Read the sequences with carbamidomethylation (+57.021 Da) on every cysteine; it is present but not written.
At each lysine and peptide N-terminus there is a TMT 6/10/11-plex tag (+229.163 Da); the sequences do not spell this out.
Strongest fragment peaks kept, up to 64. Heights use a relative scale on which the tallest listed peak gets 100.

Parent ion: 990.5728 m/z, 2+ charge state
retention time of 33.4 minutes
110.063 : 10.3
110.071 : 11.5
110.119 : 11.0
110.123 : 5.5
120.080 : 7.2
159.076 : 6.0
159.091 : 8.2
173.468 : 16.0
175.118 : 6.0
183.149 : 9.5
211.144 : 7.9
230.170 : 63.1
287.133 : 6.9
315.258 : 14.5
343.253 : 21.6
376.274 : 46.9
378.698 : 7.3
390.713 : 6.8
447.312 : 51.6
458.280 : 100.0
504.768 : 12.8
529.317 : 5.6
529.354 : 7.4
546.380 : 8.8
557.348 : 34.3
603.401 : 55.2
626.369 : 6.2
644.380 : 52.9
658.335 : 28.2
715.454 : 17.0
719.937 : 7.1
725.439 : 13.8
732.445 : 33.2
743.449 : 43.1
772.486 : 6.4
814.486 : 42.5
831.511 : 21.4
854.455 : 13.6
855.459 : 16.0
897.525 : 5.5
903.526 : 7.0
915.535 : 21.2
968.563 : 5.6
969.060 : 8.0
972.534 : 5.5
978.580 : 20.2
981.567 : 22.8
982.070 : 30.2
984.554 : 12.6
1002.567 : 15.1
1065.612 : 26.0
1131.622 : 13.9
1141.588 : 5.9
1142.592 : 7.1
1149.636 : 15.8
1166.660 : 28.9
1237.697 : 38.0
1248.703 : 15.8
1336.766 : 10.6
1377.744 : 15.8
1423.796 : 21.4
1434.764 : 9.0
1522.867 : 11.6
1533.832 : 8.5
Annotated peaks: 120.080 is immonium F, 230.170 is intact tag, 315.258 is a1, 343.253 is b1, 376.274 is y1, 447.312 is y2, 458.280 is b2, 529.354 is a3, 546.380 is y3, 557.348 is b3, 603.401 is y4, 626.369 is b4-H2O, 644.380 is b4, 715.454 is a5, 725.439 is b5-H2O, 732.445 is y5, 743.449 is b5, 814.486 is b6, 831.511 is y6, 897.525 is b7-H2O, 915.535 is b7, 978.580 is y7, 981.567 is precursor-H2O^2+, 982.070 is precursor-H2O^2+ 13C, 984.554 is b8-H2O, 1002.567 is b8, 1065.612 is y8, 1131.622 is b9-H2O, 1149.636 is b9, 1166.660 is y9, 1237.697 is y10, 1248.703 is b10, 1336.766 is y11, 1377.744 is b11, 1423.796 is y12, 1434.764 is b12, 1522.867 is y13, 1533.832 is b13
Hits:
- LDVSVATSFVEGVAK | confident, 99%
Mods: only the fixed ones
Formula: C84[13C]8H152N18[15N]2O27
Monoisotopic mass: 1979.1345 Da
Explained intensity: 80%
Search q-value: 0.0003
Species: Chaetomium thermophilum
Residues whose order the peaks leave open: none

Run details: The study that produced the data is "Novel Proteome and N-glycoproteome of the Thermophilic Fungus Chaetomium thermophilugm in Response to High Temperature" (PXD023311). Biological source: Thermochaetoides thermophila. Sample conditions: strain: CGMCC 3.17990; material: mycelium; medium: CCM medium; time: 3 days growth; temperature: 30, 50 and 55 °C mixed in one TMT set; fraction: 12. Digest: trypsin. Recorded with HCD fragmentation (instrument: Q Exactive Plus).